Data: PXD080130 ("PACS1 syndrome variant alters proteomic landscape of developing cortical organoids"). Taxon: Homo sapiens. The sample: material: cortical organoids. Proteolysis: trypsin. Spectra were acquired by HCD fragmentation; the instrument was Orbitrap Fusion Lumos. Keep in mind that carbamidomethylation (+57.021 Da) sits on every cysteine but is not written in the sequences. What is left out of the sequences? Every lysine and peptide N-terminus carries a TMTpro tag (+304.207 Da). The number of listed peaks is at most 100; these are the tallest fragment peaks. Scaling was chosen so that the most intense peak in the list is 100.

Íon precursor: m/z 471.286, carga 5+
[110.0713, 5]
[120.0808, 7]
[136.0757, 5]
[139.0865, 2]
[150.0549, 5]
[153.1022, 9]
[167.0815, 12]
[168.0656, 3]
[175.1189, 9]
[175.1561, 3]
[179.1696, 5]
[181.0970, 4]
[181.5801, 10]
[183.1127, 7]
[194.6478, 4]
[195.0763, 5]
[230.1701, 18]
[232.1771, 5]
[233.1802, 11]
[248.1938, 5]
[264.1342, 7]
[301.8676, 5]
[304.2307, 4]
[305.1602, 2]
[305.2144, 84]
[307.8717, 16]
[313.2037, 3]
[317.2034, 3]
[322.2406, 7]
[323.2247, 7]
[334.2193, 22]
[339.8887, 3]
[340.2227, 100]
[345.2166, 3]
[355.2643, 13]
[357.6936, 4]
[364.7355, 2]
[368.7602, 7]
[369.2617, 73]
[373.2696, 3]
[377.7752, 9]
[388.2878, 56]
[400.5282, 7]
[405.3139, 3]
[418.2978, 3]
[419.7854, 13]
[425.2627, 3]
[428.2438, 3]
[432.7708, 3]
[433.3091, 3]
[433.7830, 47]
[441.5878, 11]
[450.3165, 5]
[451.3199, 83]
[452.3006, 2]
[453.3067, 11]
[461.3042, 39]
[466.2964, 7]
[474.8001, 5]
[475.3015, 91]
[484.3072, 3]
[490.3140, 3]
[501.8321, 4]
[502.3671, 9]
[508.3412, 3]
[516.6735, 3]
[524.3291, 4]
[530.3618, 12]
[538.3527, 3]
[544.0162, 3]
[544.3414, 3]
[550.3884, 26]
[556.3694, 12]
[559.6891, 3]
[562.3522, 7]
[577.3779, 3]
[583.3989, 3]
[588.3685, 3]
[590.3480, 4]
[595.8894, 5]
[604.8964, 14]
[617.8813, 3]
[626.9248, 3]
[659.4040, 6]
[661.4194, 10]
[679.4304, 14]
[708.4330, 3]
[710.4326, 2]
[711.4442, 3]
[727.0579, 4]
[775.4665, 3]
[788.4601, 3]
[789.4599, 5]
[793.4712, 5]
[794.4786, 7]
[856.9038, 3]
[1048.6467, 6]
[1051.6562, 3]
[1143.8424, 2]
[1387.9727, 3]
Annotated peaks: tag ion (305.2144), y3++ (340.2227), b1++ (369.2617), y1-H2O (433.3091), b2++ (433.7830), y1 (451.3199), b3-H3PO4++ (475.3015), internal PK-CO (502.3671), internal PK (530.3618), internal KE-H2O (544.3414), y2 (550.3884), y4++ (556.3694), internal KE (562.3522), y5-H2O++ (595.8894), y5++ (604.8964), internal PKE (659.4040), y3-H2O (661.4194), y3 (679.4304)
Possible peptides:
1. KET(+79.97)PPKEVK	99%
Modified residues: phosphorylation on T3 | Monoisotopic mass: 2351.3972 Da | Share of listed intensity explained: 53% | Bond coverage: 7 of 8 | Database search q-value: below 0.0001 | Protein: Microtubule-associated protein 1B (MAP1B, P46821) | Precursor neutral mass: 2351.394 Da